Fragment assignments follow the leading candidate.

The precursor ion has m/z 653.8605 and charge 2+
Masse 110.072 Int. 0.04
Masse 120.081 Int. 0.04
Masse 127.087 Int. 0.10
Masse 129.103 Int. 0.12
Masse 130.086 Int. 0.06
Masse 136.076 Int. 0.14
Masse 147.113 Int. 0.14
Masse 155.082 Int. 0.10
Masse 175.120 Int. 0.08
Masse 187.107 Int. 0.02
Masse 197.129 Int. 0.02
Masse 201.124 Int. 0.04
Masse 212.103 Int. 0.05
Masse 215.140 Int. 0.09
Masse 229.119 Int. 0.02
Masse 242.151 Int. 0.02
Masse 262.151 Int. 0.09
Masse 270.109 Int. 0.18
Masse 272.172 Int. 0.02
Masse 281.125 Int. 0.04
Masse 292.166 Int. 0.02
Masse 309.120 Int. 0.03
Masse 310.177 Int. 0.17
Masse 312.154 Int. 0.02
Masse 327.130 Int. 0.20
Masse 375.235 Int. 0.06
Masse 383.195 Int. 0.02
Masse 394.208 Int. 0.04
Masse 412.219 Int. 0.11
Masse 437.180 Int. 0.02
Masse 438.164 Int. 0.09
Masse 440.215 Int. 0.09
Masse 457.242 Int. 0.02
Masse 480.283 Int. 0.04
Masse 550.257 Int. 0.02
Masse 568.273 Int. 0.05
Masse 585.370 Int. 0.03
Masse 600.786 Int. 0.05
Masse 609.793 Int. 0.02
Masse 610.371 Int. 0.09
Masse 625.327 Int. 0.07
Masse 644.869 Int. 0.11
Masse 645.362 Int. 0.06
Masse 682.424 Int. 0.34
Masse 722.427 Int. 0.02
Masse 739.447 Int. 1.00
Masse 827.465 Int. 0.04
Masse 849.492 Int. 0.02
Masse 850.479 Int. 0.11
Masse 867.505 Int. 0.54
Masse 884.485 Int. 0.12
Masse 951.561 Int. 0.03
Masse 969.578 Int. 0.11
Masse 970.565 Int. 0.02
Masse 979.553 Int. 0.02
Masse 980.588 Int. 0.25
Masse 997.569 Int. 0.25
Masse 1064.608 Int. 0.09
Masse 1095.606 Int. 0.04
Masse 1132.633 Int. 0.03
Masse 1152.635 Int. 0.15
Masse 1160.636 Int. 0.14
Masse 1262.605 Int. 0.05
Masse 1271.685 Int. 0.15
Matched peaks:
m/z 127.087: a_2
m/z 155.082: b_2
m/z 175.120: y_1
m/z 201.124: internal IS
m/z 212.103: b_3
m/z 229.119: internal DL
m/z 242.151: internal LQ
m/z 262.151: y_2
m/z 270.109: internal PGD
m/z 309.120: b_4-H2O
m/z 327.130: b_4
m/z 375.235: y_3
m/z 383.195: internal PGDL
m/z 412.219: a_5
m/z 440.215: b_5
m/z 550.257: b_6-H2O
m/z 568.273: b_6
m/z 585.370: y_5
m/z 682.424: y_6
m/z 722.427: y_7-NH3
m/z 739.447: y_7
m/z 849.492: y_8-H2O
m/z 850.479: y_8-NH3
m/z 867.505: y_8
m/z 980.588: y_9
m/z 1152.635: y_11
Top hit: GPGDLQGPPIISR - 0.99
Modified residues: none
Calculated monoisotopic mass: 1305.7041 Da
Precursor mass error: +1.8 ppm
Share of listed intensity explained: 59%
Bond coverage: 10 of 12
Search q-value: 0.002
Protein's organism: Homo sapiens
Observed mass: 1305.706 Da

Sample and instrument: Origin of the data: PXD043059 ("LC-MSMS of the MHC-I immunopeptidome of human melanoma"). Organism of origin: Homo sapiens. Experimental condition: extract: MHC class I immunoprecipitated peptides. Protease: none. Measured on orbitrap.